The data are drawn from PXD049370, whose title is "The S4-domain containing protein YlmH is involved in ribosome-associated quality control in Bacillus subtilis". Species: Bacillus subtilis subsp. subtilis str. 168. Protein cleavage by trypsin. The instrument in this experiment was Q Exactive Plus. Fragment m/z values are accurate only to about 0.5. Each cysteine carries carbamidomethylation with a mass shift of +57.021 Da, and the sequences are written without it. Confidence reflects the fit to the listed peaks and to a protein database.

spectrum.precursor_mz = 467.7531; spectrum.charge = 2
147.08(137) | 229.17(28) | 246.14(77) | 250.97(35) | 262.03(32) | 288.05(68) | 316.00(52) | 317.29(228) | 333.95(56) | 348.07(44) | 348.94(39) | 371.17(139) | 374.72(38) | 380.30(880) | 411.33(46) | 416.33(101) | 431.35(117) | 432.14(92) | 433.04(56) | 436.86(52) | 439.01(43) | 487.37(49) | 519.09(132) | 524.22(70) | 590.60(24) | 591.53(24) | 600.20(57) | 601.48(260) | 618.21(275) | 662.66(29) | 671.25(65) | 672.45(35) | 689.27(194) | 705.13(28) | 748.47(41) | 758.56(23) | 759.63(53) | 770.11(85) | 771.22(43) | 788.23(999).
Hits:
#1 (fo)-GTFNAVAVK, 80%
#2 GT(fo)FNAVAVK, 5%
The site of the modification is ambiguous.
From protein: Chaperonin GroEL (groEL, P28598); Location: 267-275
Peak assignments (best match): 147.08 is y1, 229.17 is y2-NH3, 246.14 is y2, 316.00 is b3-H2O, 317.29 is y3, 333.95 is b3, 374.72 is y7++, 416.33 is y4, 487.37 is y5, 519.09 is b5, 600.20 is b6-H2O, 601.48 is y6, 618.21 is b6, 671.25 is b7-H2O, 689.27 is b7, 748.47 is y7, 788.23 is b8